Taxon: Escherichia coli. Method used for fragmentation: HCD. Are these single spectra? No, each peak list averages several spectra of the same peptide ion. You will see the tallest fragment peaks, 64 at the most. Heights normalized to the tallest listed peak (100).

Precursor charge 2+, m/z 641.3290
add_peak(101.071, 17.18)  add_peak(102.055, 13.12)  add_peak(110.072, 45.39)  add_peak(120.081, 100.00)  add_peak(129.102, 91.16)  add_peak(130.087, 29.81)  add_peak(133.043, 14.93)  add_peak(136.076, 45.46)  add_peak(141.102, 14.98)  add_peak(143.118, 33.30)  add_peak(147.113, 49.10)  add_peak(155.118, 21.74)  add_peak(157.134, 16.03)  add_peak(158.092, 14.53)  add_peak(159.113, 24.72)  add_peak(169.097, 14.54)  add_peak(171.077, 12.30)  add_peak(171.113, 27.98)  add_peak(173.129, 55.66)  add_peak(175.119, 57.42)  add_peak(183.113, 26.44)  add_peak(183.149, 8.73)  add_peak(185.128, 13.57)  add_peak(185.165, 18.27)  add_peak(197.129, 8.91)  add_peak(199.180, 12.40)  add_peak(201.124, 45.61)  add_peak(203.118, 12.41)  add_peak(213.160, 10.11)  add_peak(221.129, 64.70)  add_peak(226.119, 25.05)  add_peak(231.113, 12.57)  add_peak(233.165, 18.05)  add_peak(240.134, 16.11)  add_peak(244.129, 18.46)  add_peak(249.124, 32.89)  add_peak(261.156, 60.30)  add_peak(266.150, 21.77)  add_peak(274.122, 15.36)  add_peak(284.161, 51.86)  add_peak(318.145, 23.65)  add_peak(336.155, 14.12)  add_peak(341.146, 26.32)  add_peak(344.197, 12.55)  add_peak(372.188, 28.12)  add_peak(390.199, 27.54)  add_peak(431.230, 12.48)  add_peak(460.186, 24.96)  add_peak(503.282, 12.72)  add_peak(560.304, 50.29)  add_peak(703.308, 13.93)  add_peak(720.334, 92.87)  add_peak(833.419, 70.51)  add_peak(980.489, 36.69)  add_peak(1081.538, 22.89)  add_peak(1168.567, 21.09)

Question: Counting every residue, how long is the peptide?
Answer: Residue count: 11.

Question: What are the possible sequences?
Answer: LSTFLC[+57.0215]GLENK
Confidence: secure

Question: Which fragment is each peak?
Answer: 102.06 immonium E | 120.08 immonium F | 129.10 y1-H2O | 130.09 y1-NH3 | 133.04 immonium C(cam) | 143.12 int(GL-CO) | 147.11 y1 | 171.11 int(GL) | 173.13 a2 | 183.11 b2-H2O | 201.12 b2 | 221.13 int(TF-CO) | 231.11 int(TF-H2O) | 244.13 y2-NH3 | 249.12 int(TF) | 261.16 y2 | 274.12 int(LC[+57.0215]) | 284.16 b3-H2O | 318.15 int(STF-H2O) | 336.16 int(STF) | 372.19 y3-H2O | 390.20 y3 | 431.23 b4-H2O | 460.19 int(C[+57.0215]GLE) | 503.28 y4 | 560.30 y5 | 703.31 y6-NH3 | 720.33 y6 | 833.42 y7 | 980.49 y8 | 1081.54 y9 | 1168.57 y10

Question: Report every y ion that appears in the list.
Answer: y1, y2, y3, y4, y5, y6, y7, y8, y9 and y10.